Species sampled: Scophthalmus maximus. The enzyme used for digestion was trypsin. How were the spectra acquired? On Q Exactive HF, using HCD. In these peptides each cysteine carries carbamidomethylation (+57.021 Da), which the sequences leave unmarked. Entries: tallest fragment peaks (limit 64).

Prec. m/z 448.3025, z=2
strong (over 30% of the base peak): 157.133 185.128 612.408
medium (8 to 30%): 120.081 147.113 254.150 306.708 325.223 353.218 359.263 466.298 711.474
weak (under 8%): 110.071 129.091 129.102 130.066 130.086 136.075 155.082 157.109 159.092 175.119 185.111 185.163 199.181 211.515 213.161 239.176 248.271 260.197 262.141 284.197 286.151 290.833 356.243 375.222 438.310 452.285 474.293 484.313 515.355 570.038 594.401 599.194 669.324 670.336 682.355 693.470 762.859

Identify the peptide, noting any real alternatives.
1) ALVPGVVLK | 99%

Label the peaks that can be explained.
- y1-18, 129.102
- y1-17, 130.086
- y1, 147.113
- internal PG, 155.082
- a2, 157.133
- b2, 185.128
- internal LV-28, 185.163
- internal LV, 213.161
- internal VPG, 254.150
- y2, 260.197
- b3, 284.197
- y6^2, 306.708
- internal VPGV, 353.218
- y7^2, 356.243
- y3, 359.263
- y5, 515.355
- y6, 612.408
- y7, 711.474